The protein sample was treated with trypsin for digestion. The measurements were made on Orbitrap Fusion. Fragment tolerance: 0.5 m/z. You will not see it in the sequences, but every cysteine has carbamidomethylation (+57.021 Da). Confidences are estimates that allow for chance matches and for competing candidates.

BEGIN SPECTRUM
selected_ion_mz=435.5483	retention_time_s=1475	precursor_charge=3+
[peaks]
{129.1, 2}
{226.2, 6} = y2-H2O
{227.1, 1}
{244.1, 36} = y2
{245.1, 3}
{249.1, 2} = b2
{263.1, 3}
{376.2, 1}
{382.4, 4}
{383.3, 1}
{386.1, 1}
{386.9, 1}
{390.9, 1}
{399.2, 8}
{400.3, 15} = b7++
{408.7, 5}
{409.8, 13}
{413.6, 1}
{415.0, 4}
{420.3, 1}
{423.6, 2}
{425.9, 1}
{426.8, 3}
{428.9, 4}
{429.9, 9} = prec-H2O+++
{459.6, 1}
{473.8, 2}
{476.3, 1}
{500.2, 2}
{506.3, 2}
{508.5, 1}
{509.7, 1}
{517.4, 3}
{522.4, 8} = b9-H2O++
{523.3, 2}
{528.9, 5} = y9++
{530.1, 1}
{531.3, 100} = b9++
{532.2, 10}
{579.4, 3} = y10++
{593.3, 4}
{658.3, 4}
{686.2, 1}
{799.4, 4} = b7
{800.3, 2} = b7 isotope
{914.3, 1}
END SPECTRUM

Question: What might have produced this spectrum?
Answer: FTNHGEIFDPK
Reliability: 99%
Alternative assignments: nothing close

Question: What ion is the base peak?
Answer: The peak at m/z 531.3 is assigned to b9++, which represents the first 9 residues (FTNHGEIFD), charge 2+.

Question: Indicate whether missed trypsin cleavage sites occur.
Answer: Missed cleavages: none.

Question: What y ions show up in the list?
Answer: y2, y9 and y10.

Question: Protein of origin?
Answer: Chorismate mutase (B2M23_00305, A0AAC9QQX5), residues 38 to 48; number of other genes with the same peptide: 2.